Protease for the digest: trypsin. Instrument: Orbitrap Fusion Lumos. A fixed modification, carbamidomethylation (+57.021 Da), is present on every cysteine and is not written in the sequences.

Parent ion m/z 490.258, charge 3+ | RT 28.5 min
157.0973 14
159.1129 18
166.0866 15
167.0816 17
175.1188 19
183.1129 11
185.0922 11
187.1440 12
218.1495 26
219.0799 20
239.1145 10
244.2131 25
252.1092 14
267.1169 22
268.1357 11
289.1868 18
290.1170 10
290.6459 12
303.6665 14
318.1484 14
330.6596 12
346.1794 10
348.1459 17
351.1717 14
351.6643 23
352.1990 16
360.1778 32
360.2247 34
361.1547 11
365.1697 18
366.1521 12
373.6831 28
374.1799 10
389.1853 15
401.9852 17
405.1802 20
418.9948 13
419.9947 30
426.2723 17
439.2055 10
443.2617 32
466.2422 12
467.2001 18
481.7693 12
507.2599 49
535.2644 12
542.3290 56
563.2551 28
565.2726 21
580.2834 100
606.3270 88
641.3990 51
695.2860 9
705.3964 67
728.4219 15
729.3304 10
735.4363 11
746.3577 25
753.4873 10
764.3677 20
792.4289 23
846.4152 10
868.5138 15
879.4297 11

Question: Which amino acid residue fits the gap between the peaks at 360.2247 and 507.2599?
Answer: Observed 147.0352, residue mass 147.0354, matched to methionine (M) with oxidation.

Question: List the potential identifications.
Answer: LTHNNPSVVM[Oxidation]AAAK
Certainty: almost certain, 99%

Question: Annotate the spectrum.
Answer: 218.1495 [y2] | 289.1868 [y3] | 360.2247 [y4] | 507.2599 [y5] | 606.3270 [y6] | 303.6665 [y6^2] | 705.3964 [y7] | 792.4289 [y8] | 352.1990 [b3] | 466.2422 [b4] | 580.2834 [b5] | 290.6459 [b5^2] | 764.3677 [b7] | 443.2617 [y5-CH4SO] | 542.3290 [y6-CH4SO] | 641.3990 [y7-CH4SO] | 563.2551 [b5-NH3] | 330.6596 [b6-NH3^2] | 746.3577 [b7-H2O] | 373.6831 [b7-H2O^2] | 846.4152 [b8-NH3] | 187.1440 [a2] | 157.0973 [internal PS-CO] | 167.0816 [internal PS-H2O] | 185.0922 [internal PS] | 219.0799 [internal M[Oxidation]A] | 239.1145 [internal TH] | 252.1092 [internal HN] | 290.1170 [internal M[Oxidation]AA] | 318.1484 [internal VM[Oxidation]A] | 346.1794 [internal VVM[Oxidation]] | 361.1547 [internal M[Oxidation]AAA] | 366.1521 [internal HNN] | 389.1853 [internal VM[Oxidation]AA] | 467.2001 [internal THNN]

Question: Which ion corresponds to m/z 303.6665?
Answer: At m/z 303.6665 the ion is y6^2, which denotes the last 6 residues (VMAAAK), charge 2+.

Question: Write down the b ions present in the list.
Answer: b3, b4, b5 and b7.